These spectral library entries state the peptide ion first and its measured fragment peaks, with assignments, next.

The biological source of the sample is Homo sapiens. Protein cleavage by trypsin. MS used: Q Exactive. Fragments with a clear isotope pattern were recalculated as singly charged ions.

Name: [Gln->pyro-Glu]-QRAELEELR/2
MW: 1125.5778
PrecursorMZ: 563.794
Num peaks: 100
101.072 6 imm Q
102.055 10 imm E
104.053 5
110.072 10
112.088 5 imm R-NH3
113.071 4
115.087 5
116.071 4
120.081 18
127.087 5
129.066 4
129.103 30
130.050 5
130.087 11
131.071 6
133.086 11
136.076 38
141.102 3
143.082 3
143.118 7
147.077 5
147.113 17
154.050 3
155.082 5
157.097 13
157.134 5
158.093 8 y1-NH3
159.077 3
159.092 3
159.113 4
169.098 3
169.134 6
171.077 3
171.113 7
173.129 7
175.098 6
175.120 41 y1
180.102 3
183.077 3
185.093 12
185.129 3
185.165 6
187.072 4
187.108 6
187.145 3
197.129 5
199.072 3
199.108 9
199.181 9
200.103 4
201.089 3
201.124 5
203.105 4
213.088 3
213.160 5
215.139 5
219.111 5
221.092 7
226.120 4
227.103 14
227.176 4
239.151 3
244.166 10
249.161 4
251.102 10
258.145 4
268.142 6 b2
271.173 6 y2-NH3
288.204 27 y2
324.156 10
340.187 5
417.248 6 y3
429.222 5
468.225 3 b4
481.261 6
483.268 5
491.248 3
530.333 4
542.777 3
546.284 7 y4
548.319 11
567.315 27
581.316 3
645.358 7
659.374 7 y5
676.381 4
710.348 8 b6
760.385 7
764.348 4
791.402 3
792.413 3
793.412 12
811.398 7 a7
839.392 18 b7
857.435 12
859.455 8 y7
924.450 3
943.492 3
944.475 10
1126.586 100 precursor
Match confidence: very strong

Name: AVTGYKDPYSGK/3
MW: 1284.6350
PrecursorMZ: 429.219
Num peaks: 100
100.076 2
101.071 2
101.108 2 imm K
102.055 6
105.066 6
110.072 2
113.071 2
115.087 1
119.049 2
120.081 3
129.066 5
129.102 89 y1-H2O
130.050 2
130.087 12 y1-NH3
131.082 7 int TG-CO
136.076 59 imm Y
141.066 1 int TG-H2O
143.118 100 a2
145.097 3
147.113 19 y1
157.097 2
157.134 14
158.093 2
159.077 7 int TG
171.077 7
171.113 25 b2
173.093 2
173.129 3 int VT-CO
175.119 10
181.061 4
181.097 1
183.113 2 int VT-H2O
185.129 3
185.165 2
186.124 6 y2-H2O
187.109 4 y2-NH3
189.087 8
193.098 7
197.129 3
199.072 2
199.108 2
199.181 12
201.124 3 int VT
204.134 13 y2
213.087 2 int DP
215.139 5
216.098 3
217.082 16
226.119 5
226.156 1
233.129 4 int PY-CO
240.134 3
244.129 2 int KD
244.166 3 a3
246.156 2
247.145 2
261.124 4 int PY
273.157 3 y3-H2O
275.207 4
276.146 2 y5 2+
276.171 2
291.166 36 y3
322.140 3 int TGY
348.156 4 int PYS
350.698 4
359.182 2 b7-H2O 2+
375.224 2
389.189 2 y7-NH3 2+
407.192 3 int YKD
416.262 6
423.282 1
432.222 4
454.228 6 y4
464.215 5 int GYKD
467.260 2
472.277 4
479.239 2 y8 2+
485.273 3
487.303 3
499.298 4
521.343 2
533.271 3 y5-H2O
544.321 27
547.253 8
551.283 52 y5
565.262 13
575.242 2
587.309 2
592.382 3
614.314 3
632.324 2
643.388 12
648.301 2 y6-H2O
666.310 14 y6
671.300 2
674.348 4
794.402 14 y7
957.463 1 y8
1014.486 7 y9
1115.538 8 y10
Match confidence: very strong

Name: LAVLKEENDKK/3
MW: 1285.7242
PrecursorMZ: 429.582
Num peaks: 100
101.071 4
101.108 3 imm K
102.055 6 imm E
104.053 3
110.072 11
112.087 5
115.087 4
116.071 3
120.081 6
127.087 2
129.066 3
129.103 100 y1-H2O
130.087 17 y1-NH3
131.082 5
136.076 20
141.103 3
142.050 4
143.118 16
147.113 20 y1
152.020 6
154.016 2
155.082 3
157.109 2
157.134 34 a2
158.093 5
159.077 4
166.061 3
170.045 4
171.113 13
171.150 4
173.093 2
173.129 18
175.120 37
181.061 2
185.129 16 b2
185.165 15
189.034 2
195.113 2
201.123 5
208.954 3
212.103 2
212.140 3
213.161 4
217.028 3
226.119 5
233.093 3
237.135 2
240.135 3
242.187 5
244.133 3
244.166 5
249.001 6
249.037 2
249.998 3
251.103 37
255.146 24
272.172 9
275.208 15 y2
279.098 3
288.203 46
304.163 2
329.194 7
344.160 2
359.028 12
403.232 12
412.231 2
452.226 11
474.267 3
475.272 3
487.262 3
504.277 2 y4
561.301 9
562.304 13 b10-NH3 2+
581.268 19
597.330 2
615.329 2
616.253 5
617.329 2
623.315 5
633.320 4 y5
644.333 2
646.319 2
659.348 3
660.337 3
676.326 2
677.330 5
713.332 5
729.342 3
744.347 10 y6-H2O
762.364 18 y6
857.433 2
857.483 7
873.439 5 y7-NH3
890.458 25 y7
985.535 2 y8-H2O
1003.539 4 y8
1003.547 10
1102.605 7 y9
1173.657 7 y10
1186.589 3
Match confidence: very strong